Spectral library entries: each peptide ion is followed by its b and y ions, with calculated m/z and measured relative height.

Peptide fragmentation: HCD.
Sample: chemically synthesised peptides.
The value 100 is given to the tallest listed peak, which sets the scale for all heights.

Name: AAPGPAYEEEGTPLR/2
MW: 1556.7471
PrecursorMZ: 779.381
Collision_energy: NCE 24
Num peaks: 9
385.256 1 y3
631.307 5 y11(2+)
659.817 1 y12(2+)
708.344 100 y13(2+)
743.862 2 y14(2+)
930.453 2 y8
1093.516 2 y9
1261.606 2 y11
1318.627 1 y12

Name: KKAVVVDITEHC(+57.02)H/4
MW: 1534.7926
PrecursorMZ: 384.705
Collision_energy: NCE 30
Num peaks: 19
129.102 58 b2(2+)
156.077 81 y1
227.087 6 y3(2+)
257.197 14 b2
263.689 12 b5(2+)
316.107 31 y2
337.484 7 y8(3+)
342.132 40 y5(2+)
398.674 50 y6(2+)
427.303 23 b4
453.166 35 y3
456.187 86 y7(2+)
505.722 67 y8(2+)
526.371 31 b5
555.256 10 y9(2+)
582.209 24 y4
683.257 100 y5
796.341 19 y6
911.368 20 y7

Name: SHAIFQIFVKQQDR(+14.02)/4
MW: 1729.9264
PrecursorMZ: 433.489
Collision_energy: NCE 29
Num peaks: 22
189.135 22 y1
225.098 28 b2
278.648 7 b5(2+)
296.135 77 b3
304.162 6 y2
312.175 4 y7(3+)
342.677 5 b6(2+)
344.690 64 y5(2+)
394.225 46 y6(2+)
399.219 2 b7(2+)
409.219 78 b4
432.220 21 y3
467.759 100 y7(2+)
524.301 45 y8(2+)
556.288 45 b5
560.279 65 y4
588.330 2 y9(2+)
684.346 33 b6
688.374 71 y5
787.442 18 y6
797.430 2 b7
934.510 6 y7

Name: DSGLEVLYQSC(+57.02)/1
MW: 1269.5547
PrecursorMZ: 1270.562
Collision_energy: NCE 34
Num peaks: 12
179.048 33 y1
203.066 4 b2
260.088 21 b3
266.081 52 y2
373.172 55 b4
394.139 21 y3
502.214 100 b5
557.202 13 y4
601.283 83 b6
670.286 5 y5
714.367 27 b7
877.430 6 b8

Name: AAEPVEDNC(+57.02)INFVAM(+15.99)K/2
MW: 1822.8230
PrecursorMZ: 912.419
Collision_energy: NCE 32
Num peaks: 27
143.081 59 b2
147.113 17 y1
272.124 18 b3
294.148 47 y2
365.185 100 y3
369.177 13 b4
464.254 40 y4
468.245 12 b5
556.765 1 y9(2+)
597.288 6 b6
611.322 29 y5
678.800 3 y11(2+)
712.315 2 b7
725.365 50 y6
728.334 3 y12(2+)
776.860 75 y13(2+)
838.449 23 y7
841.382 1 y14(2+)
986.388 3 b9
998.480 18 y8
1112.523 23 y9
1213.515 1 b11
1227.550 31 y10
1356.592 45 y11
1360.584 2 b12
1455.661 9 y12
1552.713 17 y13

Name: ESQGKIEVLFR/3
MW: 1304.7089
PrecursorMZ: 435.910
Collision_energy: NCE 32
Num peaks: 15
175.119 28 y1
217.082 2 b2
218.139 6 y3(2+)
322.187 55 y2
435.271 100 y3
452.784 5 y7(2+)
481.295 15 y8(2+)
534.340 60 y4
545.324 2 y9(2+)
588.840 5 y10(2+)
643.341 1 b6
663.382 53 y5
776.466 36 y6
904.561 2 y7
961.583 4 y8

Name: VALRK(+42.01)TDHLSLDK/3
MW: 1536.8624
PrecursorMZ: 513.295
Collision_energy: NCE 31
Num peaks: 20
147.113 36 y1
171.113 11 b2
262.140 16 y2
356.703 20 y6(2+)
375.224 3 y3
413.743 3 b7(2+)
440.298 2 b4
462.256 23 y4
482.272 66 b8(2+)
538.814 28 b9(2+)
575.340 23 y5
582.330 40 b10(2+)
627.844 3 y10(2+)
638.872 13 b11(2+)
684.386 29 y11(2+)
696.386 100 b12(2+)
712.399 9 y6
719.904 64 y12(2+)
826.478 36 b7
963.537 11 b8

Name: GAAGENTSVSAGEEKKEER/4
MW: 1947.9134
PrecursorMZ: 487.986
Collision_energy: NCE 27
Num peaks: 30
129.066 20 b2
175.119 1 y1
200.103 5 b3
304.162 5 y2
345.201 1 y5(2+)
386.167 1 b5
388.195 5 y10(3+)
409.722 1 y6(2+)
421.218 3 y11(3+)
483.911 1 y13(3+)
500.210 1 b6
502.754 16 y8(2+)
521.925 3 y14(3+)
538.273 18 y9(2+)
561.299 3 y4
564.939 1 y15(3+)
581.789 100 y10(2+)
583.947 5 y16(3+)
601.258 3 b7
607.626 13 y17(3+)
631.323 44 y11(2+)
674.839 34 y12(2+)
688.290 3 b8
689.394 1 y5
725.363 13 y13(2+)
782.384 16 y14(2+)
818.437 2 y6
846.905 3 y15(2+)
875.416 3 y16(2+)
1004.501 1 y8

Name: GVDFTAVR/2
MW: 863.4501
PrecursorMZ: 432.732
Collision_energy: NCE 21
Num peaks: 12
157.097 40 b2
175.119 4 y1
272.124 22 b3
274.187 3 y2
345.224 11 y3
354.687 3 y6(2+)
419.193 2 b4
446.272 30 y4
520.240 2 b5
593.341 26 y5
690.346 6 b7
708.367 100 y6